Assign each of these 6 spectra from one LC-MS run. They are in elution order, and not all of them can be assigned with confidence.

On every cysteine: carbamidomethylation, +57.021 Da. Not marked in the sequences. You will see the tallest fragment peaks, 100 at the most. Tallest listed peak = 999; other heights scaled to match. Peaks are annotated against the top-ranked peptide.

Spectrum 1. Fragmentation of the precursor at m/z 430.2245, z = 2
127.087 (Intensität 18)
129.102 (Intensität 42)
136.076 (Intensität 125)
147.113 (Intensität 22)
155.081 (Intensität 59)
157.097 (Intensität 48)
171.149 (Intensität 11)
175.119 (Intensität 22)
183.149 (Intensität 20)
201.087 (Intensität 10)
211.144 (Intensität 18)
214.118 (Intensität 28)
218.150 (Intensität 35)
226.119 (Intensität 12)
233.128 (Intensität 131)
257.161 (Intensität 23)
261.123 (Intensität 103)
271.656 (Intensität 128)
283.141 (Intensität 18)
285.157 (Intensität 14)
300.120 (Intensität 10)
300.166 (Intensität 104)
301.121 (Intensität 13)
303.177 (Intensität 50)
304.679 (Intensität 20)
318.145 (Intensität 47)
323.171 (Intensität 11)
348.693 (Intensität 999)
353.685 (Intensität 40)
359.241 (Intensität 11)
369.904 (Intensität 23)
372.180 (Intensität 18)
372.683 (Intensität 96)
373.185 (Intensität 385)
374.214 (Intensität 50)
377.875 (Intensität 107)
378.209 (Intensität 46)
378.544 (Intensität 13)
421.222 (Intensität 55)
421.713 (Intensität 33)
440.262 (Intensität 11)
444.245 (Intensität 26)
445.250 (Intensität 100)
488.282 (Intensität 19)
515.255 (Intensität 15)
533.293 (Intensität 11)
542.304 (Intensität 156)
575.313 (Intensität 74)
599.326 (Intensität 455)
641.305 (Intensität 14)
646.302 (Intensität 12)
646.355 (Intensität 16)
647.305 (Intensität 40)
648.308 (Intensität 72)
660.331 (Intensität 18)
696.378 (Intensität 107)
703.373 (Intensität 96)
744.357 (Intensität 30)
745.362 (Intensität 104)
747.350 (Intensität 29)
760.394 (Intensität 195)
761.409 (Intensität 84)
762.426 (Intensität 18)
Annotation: 127.087 -> int(PG-CO), 136.076 -> imm. Y, 155.081 -> int(PG), 175.119 -> y1, 226.119 -> int(GPA), 233.128 -> a2, 261.123 -> b2, 271.656 -> y6(2+), 300.166 -> y7(2+), 303.177 -> y3, 318.145 -> b3, 323.171 -> int(PGPA), 348.693 -> y8(2+), 374.214 -> y4, 421.222 -> prec-H2O(2+), 421.713 -> prec-NH3(2+), 445.250 -> y5, 542.304 -> y6, 599.326 -> y7, 696.378 -> y8
Call: YPGPAAGAR
Chance of being right: 99%
Precursor mass error: -0.4 ppm
Measured neutral mass: 858.434 Da
Residues whose order the peaks leave open: G7-A8

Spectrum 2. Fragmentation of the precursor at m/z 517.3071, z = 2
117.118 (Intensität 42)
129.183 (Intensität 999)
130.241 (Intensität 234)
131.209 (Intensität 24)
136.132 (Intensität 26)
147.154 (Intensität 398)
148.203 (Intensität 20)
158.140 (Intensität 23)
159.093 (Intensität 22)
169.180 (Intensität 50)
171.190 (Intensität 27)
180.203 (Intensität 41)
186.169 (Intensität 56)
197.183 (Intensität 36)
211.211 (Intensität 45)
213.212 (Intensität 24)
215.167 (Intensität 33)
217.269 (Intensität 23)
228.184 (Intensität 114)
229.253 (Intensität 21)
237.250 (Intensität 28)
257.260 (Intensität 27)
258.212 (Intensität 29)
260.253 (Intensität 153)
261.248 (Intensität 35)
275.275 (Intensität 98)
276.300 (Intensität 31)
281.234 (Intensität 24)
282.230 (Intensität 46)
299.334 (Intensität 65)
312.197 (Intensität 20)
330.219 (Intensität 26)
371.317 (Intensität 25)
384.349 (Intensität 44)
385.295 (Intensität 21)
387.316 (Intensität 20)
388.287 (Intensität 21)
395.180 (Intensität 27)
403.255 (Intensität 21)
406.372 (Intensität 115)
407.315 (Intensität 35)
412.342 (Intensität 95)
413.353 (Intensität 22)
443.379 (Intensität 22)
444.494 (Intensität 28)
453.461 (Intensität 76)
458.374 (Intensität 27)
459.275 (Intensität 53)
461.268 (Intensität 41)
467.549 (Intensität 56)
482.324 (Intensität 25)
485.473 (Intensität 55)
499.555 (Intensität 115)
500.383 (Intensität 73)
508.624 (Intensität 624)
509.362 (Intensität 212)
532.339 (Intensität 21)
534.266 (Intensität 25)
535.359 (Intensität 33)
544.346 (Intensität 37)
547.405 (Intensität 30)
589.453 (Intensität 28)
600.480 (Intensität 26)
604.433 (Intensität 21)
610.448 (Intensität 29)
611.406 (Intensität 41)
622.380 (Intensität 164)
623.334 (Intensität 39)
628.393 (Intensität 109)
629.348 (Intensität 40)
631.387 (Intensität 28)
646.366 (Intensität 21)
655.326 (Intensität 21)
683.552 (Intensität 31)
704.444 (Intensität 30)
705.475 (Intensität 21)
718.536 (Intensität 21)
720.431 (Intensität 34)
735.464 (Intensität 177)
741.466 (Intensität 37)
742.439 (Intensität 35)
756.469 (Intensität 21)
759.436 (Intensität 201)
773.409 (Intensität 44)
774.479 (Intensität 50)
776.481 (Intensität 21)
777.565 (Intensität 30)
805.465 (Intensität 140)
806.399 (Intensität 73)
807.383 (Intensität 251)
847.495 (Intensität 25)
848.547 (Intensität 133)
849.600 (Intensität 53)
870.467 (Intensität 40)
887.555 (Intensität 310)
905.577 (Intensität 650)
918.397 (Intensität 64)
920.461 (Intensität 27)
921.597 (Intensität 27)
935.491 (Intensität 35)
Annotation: 870.467 -> b8-NH3
Call: KGLLSEMKK
Chance of being right: 60%
Measured neutral mass: 1032.600 Da

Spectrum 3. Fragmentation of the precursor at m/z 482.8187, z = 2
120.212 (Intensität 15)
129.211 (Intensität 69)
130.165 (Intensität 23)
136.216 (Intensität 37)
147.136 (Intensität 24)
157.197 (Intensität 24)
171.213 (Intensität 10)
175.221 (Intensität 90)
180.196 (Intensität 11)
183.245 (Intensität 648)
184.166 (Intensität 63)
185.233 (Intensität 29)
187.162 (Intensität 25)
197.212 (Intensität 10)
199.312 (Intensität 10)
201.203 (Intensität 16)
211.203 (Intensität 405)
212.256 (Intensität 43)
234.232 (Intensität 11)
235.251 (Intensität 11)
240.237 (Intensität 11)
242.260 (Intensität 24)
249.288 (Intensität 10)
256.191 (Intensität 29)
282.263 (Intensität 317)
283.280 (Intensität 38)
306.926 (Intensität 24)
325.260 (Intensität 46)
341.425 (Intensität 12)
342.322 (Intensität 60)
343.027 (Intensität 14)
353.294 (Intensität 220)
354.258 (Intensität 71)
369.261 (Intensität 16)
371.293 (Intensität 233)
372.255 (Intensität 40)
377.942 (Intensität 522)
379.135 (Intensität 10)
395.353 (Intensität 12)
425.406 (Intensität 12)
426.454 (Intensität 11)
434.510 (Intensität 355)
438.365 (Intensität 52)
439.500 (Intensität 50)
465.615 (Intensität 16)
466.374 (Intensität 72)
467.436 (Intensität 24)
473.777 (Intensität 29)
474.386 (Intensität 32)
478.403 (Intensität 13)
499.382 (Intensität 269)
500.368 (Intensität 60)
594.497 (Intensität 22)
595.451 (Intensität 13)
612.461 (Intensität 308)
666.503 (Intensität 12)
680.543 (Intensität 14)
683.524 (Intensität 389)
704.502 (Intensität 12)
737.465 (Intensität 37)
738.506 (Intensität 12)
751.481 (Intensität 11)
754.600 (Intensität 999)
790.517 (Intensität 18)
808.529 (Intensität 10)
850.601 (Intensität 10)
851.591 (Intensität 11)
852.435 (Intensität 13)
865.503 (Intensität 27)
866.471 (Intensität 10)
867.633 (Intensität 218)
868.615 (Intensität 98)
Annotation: 737.465 -> y7-NH3, 790.517 -> b8
Call: PLAALKPVR
Chance of being right: 60%
Measured neutral mass: 963.623 Da

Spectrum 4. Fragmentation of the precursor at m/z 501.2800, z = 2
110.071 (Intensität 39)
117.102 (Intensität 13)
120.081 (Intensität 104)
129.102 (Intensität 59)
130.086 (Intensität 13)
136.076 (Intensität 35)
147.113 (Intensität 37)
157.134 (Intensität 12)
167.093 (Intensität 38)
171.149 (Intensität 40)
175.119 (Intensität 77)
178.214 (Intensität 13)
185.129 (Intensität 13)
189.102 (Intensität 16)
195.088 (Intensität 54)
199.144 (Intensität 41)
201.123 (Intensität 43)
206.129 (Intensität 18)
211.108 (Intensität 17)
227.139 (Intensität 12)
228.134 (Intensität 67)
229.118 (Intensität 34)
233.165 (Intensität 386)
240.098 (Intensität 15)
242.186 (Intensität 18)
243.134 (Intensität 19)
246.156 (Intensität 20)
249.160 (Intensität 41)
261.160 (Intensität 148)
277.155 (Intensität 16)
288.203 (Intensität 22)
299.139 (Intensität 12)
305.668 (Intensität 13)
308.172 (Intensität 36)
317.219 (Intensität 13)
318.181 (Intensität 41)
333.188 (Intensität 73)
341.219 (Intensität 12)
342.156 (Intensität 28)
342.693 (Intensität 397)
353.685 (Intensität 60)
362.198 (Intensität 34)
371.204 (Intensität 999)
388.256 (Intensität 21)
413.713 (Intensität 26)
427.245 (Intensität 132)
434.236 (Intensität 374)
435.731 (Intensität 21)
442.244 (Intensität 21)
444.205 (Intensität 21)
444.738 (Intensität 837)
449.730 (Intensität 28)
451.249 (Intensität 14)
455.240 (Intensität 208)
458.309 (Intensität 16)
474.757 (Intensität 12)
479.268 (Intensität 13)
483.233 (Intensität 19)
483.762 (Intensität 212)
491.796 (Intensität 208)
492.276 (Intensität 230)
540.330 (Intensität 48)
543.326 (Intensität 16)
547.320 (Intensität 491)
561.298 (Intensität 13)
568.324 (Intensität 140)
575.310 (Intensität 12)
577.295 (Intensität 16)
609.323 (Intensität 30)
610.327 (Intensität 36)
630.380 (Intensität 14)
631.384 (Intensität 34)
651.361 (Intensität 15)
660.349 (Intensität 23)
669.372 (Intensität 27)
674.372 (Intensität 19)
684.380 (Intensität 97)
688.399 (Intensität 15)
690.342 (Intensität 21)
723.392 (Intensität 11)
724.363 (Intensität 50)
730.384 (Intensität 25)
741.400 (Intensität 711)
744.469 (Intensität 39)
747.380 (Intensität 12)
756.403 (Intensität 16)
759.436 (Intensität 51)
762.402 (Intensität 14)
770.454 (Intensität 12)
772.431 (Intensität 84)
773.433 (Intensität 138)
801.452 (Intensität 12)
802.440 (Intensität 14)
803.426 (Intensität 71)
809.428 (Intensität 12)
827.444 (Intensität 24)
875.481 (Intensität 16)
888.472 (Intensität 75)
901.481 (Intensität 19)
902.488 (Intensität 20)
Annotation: 110.071 -> imm. H, 120.081 -> imm. F, 167.093 -> int(GH-CO), 175.119 -> y1, 195.088 -> int(GH), 233.165 -> a2, 246.156 -> y2, 261.160 -> b2, 308.172 -> int(GHL), 318.181 -> b3, 333.188 -> y3, 342.156 -> int(FGH), 342.693 -> y6(2+), 362.198 -> y7-H2O(2+), 371.204 -> y7(2+), 427.245 -> a4, 434.236 -> y4, 435.731 -> y8-H2O(2+), 444.738 -> y8(2+), 455.240 -> b4, 492.276 -> prec-H2O(2+), 540.330 -> a5, 547.320 -> y5, 568.324 -> b5, 651.361 -> b6-H2O, 669.372 -> b6, 684.380 -> y6, 723.392 -> y7-H2O, 741.400 -> y7, 756.403 -> b7, 809.428 -> b8-H2O, 827.444 -> b8, 888.472 -> y8
Call: LFGHLTSAR
Chance of being right: 99%
Precursor mass error: +0.0 ppm
Measured neutral mass: 1000.545 Da
Residues whose order the peaks leave open: none

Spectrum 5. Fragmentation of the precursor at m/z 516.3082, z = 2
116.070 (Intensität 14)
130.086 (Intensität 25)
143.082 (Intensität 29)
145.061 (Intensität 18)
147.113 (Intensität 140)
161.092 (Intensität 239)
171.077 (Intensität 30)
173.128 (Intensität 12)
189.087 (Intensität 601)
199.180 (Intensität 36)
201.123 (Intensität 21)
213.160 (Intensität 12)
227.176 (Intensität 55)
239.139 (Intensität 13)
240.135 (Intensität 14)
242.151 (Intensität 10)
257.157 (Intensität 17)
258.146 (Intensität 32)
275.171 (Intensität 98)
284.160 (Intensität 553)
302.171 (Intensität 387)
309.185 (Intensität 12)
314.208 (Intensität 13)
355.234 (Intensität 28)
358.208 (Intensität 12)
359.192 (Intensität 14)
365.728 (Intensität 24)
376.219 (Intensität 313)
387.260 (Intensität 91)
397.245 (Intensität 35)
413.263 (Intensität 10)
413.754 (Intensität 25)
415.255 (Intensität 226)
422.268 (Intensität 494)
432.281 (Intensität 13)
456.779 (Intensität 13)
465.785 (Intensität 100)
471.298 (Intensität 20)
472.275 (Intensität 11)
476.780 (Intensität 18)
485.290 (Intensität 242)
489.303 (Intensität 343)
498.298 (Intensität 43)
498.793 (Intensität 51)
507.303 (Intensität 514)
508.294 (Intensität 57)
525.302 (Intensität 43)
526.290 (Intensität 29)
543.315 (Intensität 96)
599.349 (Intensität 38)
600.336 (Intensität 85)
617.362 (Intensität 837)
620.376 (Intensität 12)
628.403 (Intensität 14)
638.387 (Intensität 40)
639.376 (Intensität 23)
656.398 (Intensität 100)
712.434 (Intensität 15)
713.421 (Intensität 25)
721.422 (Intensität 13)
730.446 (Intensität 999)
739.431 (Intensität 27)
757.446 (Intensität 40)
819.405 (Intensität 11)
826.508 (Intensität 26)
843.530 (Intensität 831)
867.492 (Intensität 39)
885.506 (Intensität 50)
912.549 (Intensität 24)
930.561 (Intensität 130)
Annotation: 130.086 -> y1-NH3, 147.113 -> y1, 161.092 -> a2, 171.077 -> b2-H2O, 173.128 -> int(SL-CO), 189.087 -> b2, 199.180 -> int(LL-CO), 201.123 -> int(SL), 227.176 -> int(LL), 242.151 -> int(LQ), 258.146 -> y2-NH3, 275.171 -> y2, 284.160 -> b3-H2O, 302.171 -> b3, 309.185 -> y5(2+), 314.208 -> int(SLL), 355.234 -> int(LLQ), 358.208 -> y3-H2O, 359.192 -> y3-NH3, 365.728 -> y6(2+), 376.219 -> y3, 387.260 -> a4, 397.245 -> b4-H2O, 413.263 -> y7-H2O(2+), 413.754 -> y7-NH3(2+), 415.255 -> b4, 422.268 -> y7(2+), 456.779 -> y8-H2O(2+), 465.785 -> y8(2+), 472.275 -> y4-NH3, 489.303 -> y4, 507.303 -> prec-H2O(2+), 525.302 -> b5-H2O, 526.290 -> b5-NH3, 543.315 -> b5, 599.349 -> y5-H2O, 600.336 -> y5-NH3, 617.362 -> y5, 628.403 -> a6, 638.387 -> b6-H2O, 639.376 -> b6-NH3, 656.398 -> b6, 712.434 -> y6-H2O, 713.421 -> y6-NH3, 730.446 -> y6, 739.431 -> b7-H2O, 757.446 -> b7, 826.508 -> y7-NH3, 843.530 -> y7, 867.492 -> b8-H2O, 885.506 -> b8, 912.549 -> y8-H2O, 930.561 -> y8
Call: TSLLQLTQK
Chance of being right: 99%
Precursor mass error: -0.4 ppm
Measured neutral mass: 1030.602 Da
Residues whose order the peaks leave open: none

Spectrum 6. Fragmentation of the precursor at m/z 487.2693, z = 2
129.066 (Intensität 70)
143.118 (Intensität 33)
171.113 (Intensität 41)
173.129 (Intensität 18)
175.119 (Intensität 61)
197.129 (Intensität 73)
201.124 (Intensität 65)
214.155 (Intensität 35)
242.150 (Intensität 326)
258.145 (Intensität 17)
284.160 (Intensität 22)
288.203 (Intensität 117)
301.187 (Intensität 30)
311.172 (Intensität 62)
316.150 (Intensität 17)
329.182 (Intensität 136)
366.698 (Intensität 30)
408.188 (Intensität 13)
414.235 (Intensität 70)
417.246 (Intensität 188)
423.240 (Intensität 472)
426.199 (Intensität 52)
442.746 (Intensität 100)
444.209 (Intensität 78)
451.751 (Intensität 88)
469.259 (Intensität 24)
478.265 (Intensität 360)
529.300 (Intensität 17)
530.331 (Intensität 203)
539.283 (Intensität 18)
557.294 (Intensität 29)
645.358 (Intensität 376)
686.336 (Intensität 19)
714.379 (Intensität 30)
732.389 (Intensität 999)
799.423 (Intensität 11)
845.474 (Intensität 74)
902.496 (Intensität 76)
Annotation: 129.066 -> b2, 143.118 -> int(GL-CO), 171.113 -> int(GL), 173.129 -> int(LS-CO), 175.119 -> y1, 201.124 -> int(LS), 214.155 -> a3, 242.150 -> b3, 258.145 -> int(GLS), 288.203 -> y2, 301.187 -> a4, 311.172 -> b4-H2O, 316.150 -> int(LSD), 329.182 -> b4, 366.698 -> y6(2+), 414.235 -> y7-H2O(2+), 417.246 -> y3, 423.240 -> y7(2+), 426.199 -> b5-H2O, 442.746 -> y8-H2O(2+), 444.209 -> b5, 451.751 -> y8(2+), 478.265 -> prec-H2O(2+), 529.300 -> a6, 530.331 -> y4, 539.283 -> b6-H2O, 557.294 -> b6, 645.358 -> y5, 686.336 -> b7, 714.379 -> y6-H2O, 732.389 -> y6, 799.423 -> b8, 845.474 -> y7, 902.496 -> y8
Call: AGLSDLELR
Chance of being right: 99%
Precursor mass error: +0.0 ppm
Measured neutral mass: 972.524 Da
Residues whose order the peaks leave open: none

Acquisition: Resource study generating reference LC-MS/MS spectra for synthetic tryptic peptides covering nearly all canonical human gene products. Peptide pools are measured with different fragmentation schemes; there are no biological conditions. Experimental condition: run type: standard. Fragmentation by HCD. These are synthetic peptides, not a digest.